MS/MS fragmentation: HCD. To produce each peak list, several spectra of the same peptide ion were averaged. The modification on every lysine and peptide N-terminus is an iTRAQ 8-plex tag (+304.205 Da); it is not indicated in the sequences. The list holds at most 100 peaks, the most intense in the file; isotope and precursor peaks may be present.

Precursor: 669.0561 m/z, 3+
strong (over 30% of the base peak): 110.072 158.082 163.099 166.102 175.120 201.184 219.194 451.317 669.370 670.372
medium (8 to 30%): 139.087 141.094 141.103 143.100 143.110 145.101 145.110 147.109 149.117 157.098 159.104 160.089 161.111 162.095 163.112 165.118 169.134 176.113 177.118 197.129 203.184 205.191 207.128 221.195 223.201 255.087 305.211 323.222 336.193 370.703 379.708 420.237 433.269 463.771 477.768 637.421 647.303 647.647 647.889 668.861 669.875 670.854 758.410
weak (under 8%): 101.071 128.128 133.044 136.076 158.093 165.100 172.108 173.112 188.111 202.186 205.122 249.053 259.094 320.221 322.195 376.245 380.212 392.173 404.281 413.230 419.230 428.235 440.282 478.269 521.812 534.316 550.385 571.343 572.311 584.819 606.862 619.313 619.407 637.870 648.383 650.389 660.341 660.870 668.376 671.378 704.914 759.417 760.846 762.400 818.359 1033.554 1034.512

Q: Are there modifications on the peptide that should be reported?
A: The answer is no.

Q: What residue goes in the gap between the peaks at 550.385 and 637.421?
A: Observed 87.036, residue mass 87.032, matched to serine (S).

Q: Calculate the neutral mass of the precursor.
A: 2004.146 Da, calculated as (m/z − 1.00728) × 3.

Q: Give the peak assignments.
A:
y1 +K 451.317
y2 +V 550.385
y3 +S 637.421
b1 +Q 433.269
b2 +T 534.316
b3(2+) +H 336.193
b4 +S 758.410
b4(2+) 379.708
b5(2+) +P 428.235
b6(2+) +V 477.768
b8(2+) +VD 584.819
y3-H2O 619.407
b4-H2O(2+) 370.703
b5-H2O(2+) 419.230
Q immonium 101.071
H immonium 110.072
tag ion 305.211
b4(2+) M+1 380.212
b6(2+) M+1 478.269
b4 M+1 759.417

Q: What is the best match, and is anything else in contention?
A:
  QTHSPVVDSISVK - 99%

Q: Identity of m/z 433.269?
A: m/z 433.269 is due to b1, that is, the first residue (Q), charge 1+.

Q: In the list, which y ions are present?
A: y1, y2 and y3.